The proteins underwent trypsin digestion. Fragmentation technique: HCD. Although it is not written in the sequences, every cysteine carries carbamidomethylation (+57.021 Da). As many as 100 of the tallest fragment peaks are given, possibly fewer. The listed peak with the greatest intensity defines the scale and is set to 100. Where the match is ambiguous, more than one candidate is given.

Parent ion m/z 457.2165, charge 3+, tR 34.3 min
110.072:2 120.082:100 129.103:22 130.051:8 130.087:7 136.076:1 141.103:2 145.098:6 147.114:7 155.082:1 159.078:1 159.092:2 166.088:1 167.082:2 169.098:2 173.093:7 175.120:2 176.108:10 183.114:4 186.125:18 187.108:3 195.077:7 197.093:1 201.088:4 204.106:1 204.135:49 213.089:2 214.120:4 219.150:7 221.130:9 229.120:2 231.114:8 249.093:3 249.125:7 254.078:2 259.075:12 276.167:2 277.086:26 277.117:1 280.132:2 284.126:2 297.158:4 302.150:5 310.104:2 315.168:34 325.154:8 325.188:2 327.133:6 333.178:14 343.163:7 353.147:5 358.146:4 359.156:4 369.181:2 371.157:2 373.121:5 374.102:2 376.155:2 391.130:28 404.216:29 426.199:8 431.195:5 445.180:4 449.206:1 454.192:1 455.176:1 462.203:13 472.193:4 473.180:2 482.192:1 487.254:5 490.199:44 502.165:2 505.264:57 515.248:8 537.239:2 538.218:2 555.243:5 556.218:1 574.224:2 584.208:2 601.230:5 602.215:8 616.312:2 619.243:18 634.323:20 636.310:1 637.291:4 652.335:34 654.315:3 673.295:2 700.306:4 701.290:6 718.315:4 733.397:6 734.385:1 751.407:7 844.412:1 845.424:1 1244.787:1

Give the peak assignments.
m/z 147.114: y1+ +K
m/z 204.135: y2+ +G
m/z 333.178: y3+ +E
m/z 404.216: y4+ +A
m/z 505.264: y5+ +T
m/z 652.335: y6+ +F
m/z 751.407: y7+ +V
m/z 277.086: b2+ +M[+15.9949]E
m/z 391.130: b3+ +N
m/z 490.199: b4+ +V
m/z 619.243: b5+ +E
m/z 718.315: b6+ +V
m/z 129.103: y1-H2O+
m/z 130.087: y1-NH3+
m/z 186.125: y2-H2O+
m/z 187.108: y2-NH3+
m/z 315.168: y3-H2O+
m/z 487.254: y5-H2O+
m/z 634.323: y6-H2O+
m/z 733.397: y7-H2O+
m/z 213.089: b2-CH4SO+
m/z 259.075: b2-H2O+
m/z 327.133: b3-CH4SO+
m/z 373.121: b3-H2O+
m/z 374.102: b3-NH3+
m/z 426.199: b4-CH4SO+
m/z 472.193: b4-H2O+
m/z 555.243: b5-CH4SO+
m/z 601.230: b5-H2O+
m/z 602.215: b5-NH3+
m/z 654.315: b6-CH4SO+
m/z 700.306: b6-H2O+
m/z 701.290: b6-NH3+
m/z 249.093: a2+
m/z 462.203: a4+
m/z 145.098: int TA-CO
m/z 155.082: int TA-H2O
m/z 173.093: int TA
m/z 201.088: int AE
m/z 214.120: int NV
m/z 221.130: int FT-CO
m/z 229.120: int VE
m/z 231.114: int FT-H2O
m/z 249.125: int FT
m/z 325.154: int ENV-H2O
m/z 343.163: int ENV
m/z 359.156: int TAEG
m/z 449.206: int FTAE
m/z 120.082: F immonium

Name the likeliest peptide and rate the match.
M[+15.9949]ENVEVFTAEGK [almost certain]

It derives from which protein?
Histone-lysine N-methyltransferase SMYD1 (SMYD1, Q8NB12), residues 6 to 17.

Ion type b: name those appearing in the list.
b2, b3, b4, b5 and b6.

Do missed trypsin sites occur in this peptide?
No site was missed.